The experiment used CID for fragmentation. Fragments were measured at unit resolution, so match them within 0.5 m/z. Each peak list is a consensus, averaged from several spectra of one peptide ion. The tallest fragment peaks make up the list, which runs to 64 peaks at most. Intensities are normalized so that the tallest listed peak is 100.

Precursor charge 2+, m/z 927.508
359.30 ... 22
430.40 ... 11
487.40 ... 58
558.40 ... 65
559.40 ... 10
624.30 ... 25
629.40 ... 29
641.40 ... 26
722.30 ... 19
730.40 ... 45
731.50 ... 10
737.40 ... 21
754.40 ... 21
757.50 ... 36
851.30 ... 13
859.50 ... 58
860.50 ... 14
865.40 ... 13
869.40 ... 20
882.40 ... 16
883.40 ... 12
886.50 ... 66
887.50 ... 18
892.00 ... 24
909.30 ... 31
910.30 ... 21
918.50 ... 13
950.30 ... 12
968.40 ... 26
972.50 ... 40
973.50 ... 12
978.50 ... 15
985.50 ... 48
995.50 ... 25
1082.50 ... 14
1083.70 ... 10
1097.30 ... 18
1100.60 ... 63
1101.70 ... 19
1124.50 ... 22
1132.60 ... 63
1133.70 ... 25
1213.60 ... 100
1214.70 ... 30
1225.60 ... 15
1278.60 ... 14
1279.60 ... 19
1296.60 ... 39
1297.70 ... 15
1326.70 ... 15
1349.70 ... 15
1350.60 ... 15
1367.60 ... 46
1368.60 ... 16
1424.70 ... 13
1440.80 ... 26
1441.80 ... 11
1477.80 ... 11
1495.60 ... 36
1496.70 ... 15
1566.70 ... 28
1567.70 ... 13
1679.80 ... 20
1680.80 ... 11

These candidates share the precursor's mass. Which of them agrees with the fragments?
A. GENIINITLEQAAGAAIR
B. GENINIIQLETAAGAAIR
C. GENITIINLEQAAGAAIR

B; GENINIIQLETAAGAAIR.

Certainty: 0.99
Fragment annotation: 1213.60 is y12 | 558.40 is y6 | 1100.60 is y11 | 487.40 is y5 | 859.50 is y9 | 1367.60 is b13 | 730.40 is y8 | 972.50 is y10 | 1296.60 is b12 | 1495.60 is b15 | 1214.70 is y12 isotope | 629.40 is y7 | 1566.70 is b16 | 1440.80 is y14 | 641.40 is b6 | 624.30 is b6-NH3 | 995.50 is b9 | 1124.50 is b10 | 359.30 is y3 | 754.40 is b7 | 737.40 is b7-NH3 | 1679.80 is b17 | 1279.60 is b12-NH3 | 1101.70 is y11 isotope | 882.40 is b8 | 1368.60 is b13 isotope | 1297.70 is b12 isotope | 1350.60 is b13-NH3 | 978.50 is b9-NH3 | 1225.60 is b11 | 1349.70 is b13-H2O | 1326.70 is y13 | 1496.70 is b15 isotope | 1278.60 is b12-H2O | 860.50 is y9 isotope | 1082.50 is y11-H2O | 918.50 is precursor-H2O 2+ | 865.40 is b8-NH3 | 1567.70 is b16 isotope | 1424.70 is b14 | 973.50 is y10 isotope | 883.40 is b8 isotope | 430.40 is y4 or y9 2+ | 1441.80 is y14 isotope | 1680.80 is b17 isotope | 1477.80 is b15-H2O | 559.40 is y6 isotope | 1083.70 is y11-H2O isotope | 731.50 is y8 isotope